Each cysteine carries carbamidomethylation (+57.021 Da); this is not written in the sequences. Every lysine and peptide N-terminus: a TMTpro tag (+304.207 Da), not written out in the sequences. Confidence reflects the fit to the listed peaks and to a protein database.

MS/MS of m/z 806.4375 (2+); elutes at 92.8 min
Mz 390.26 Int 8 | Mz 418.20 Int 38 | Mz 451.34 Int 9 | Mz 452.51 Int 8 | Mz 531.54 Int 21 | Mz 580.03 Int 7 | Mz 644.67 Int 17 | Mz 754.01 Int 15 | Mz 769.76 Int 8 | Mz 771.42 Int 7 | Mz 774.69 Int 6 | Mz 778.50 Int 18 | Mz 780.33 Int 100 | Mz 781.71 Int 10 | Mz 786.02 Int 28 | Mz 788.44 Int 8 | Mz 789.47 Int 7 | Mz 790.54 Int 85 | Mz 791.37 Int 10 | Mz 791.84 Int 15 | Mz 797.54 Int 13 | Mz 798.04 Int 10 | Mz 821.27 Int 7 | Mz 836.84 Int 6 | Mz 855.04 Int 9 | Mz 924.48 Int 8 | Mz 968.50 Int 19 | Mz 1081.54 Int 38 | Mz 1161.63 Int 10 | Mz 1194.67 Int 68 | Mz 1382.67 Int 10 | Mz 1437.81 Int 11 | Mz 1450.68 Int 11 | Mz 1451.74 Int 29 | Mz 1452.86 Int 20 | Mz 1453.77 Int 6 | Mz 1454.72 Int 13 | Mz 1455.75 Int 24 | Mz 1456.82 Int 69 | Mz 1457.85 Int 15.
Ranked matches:
1. LILFSNSDNER	0.99
Modified residues: only the fixed ones | Calculated monoisotopic mass: 1610.8589 Da | Mass error: +1.0 ppm | Bonds covered: 6 of 10 | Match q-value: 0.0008 | Residues whose order the peaks leave open: S5-D8, N9-E10
Peak labels:
ion	m/z
y3	418.20
y7	821.27
y8	968.50
y9	1081.54
y10	1194.67
b2	531.54
b3	644.67
b4	791.84
b10	1437.81
b4-NH3	774.69
a1	390.26
parent-H2O++	797.54

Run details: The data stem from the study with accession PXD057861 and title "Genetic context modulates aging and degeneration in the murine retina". The sample derives from Mus musculus. Proteins were digested with trypsin. Mass spectrometer Orbitrap Eclipse, fragmentation CID. Low-resolution MS/MS; allow 0.5 m/z on fragment masses.